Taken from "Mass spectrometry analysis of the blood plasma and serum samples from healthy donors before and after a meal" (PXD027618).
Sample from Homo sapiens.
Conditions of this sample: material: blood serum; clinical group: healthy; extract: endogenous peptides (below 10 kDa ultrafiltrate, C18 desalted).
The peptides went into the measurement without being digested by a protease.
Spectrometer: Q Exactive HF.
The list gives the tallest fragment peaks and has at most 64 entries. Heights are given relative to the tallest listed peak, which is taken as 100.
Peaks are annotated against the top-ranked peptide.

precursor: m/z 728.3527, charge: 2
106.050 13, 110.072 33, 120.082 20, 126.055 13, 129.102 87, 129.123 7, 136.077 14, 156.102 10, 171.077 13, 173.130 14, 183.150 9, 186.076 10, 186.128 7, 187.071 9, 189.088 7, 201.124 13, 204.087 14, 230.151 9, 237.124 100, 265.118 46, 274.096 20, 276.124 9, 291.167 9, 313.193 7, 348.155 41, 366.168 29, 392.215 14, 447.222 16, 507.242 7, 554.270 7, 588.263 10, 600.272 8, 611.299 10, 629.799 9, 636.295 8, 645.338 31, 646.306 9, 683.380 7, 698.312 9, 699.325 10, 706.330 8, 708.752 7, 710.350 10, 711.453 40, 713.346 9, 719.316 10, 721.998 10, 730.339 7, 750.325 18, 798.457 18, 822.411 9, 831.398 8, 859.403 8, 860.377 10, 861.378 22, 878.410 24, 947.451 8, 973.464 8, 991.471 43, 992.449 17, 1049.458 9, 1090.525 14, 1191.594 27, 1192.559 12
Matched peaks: 237.124 (a2), 265.118 (b2), 991.471 (y9), 348.155 (b3-H2O), 366.168 (b3), 1191.594 (y11), 750.325 (y7), 447.222 (b4-H2O), 392.215 (y4), 1090.525 (y10), 136.077 (Y immonium), 860.377 (y8-H2O), 291.167 (y3), 973.464 (y9-H2O), 636.295 (y6), 507.242 (y5)
Candidates:
1) TYTVLQNEDTKSG - confident, 99%
Elemental formula: C61H98N16O25
Bond coverage: 8 of 12
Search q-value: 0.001
From protein: Ceruloplasmin (CP, P00450)
Position in protein: 1053-1065
Organism: Homo sapiens